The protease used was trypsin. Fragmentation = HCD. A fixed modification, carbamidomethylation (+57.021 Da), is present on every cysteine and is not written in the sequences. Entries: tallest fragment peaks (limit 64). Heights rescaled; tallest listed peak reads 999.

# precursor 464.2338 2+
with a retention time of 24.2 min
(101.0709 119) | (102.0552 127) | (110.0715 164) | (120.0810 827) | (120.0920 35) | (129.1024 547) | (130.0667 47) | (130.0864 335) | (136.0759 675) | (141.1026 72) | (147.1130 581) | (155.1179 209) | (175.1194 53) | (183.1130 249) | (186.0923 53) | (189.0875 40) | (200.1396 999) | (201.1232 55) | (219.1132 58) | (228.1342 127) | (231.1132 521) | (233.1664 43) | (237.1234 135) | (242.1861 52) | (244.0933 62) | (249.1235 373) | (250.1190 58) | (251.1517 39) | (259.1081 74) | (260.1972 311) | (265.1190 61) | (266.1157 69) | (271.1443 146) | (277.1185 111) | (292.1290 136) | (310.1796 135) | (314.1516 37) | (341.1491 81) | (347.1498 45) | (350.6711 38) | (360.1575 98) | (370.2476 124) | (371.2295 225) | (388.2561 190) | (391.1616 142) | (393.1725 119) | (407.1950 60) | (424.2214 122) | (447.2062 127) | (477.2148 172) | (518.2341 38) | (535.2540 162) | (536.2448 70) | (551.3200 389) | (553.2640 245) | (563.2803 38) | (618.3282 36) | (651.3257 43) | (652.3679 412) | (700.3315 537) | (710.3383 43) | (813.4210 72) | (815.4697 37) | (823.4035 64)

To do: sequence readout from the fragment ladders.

The neutral mass of the precursor (m/z 464.2338, 2+) is 926.453 Da.

y series (read from the C-terminus; start 19.018, water plus a proton):
y1 147.1130: +128.0952 = K
y2 310.1796: +163.0666 = Y
y3 424.2214: +114.0418 = N
y4 553.2640: +129.0426 = E
y5 700.3315: +147.0675 = F
y6 813.4210: +113.0895 = L/I
The whole peptide (MH+) lies 114.04 above the last y ion, matching N

The matched peptide is NLFENYK, calculated mass 926.450 Da. The masses do not tell L from I, so that choice is not read from the ladders.

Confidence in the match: 0.99
Matched peaks: 200.14 (a2); 120.08 (imm. F); 136.08 (imm. Y); 147.11 (y1); 129.10 (y1-H2O); 700.33 (y5); 249.12 (FE-CO internal); 130.09 (y1-NH3); 553.26 (y4); 535.25 (y4-H2O); 391.16 (FEN internal); 310.18 (y2); 228.13 (b2); 102.06 (imm. E); 424.22 (y3); 277.12 (FE internal); 259.11 (FE-H2O internal); 813.42 (y6); 536.24 (y4-NH3); 244.09 (EN internal); 407.20 (y3-NH3); 350.67 (y5²⁺)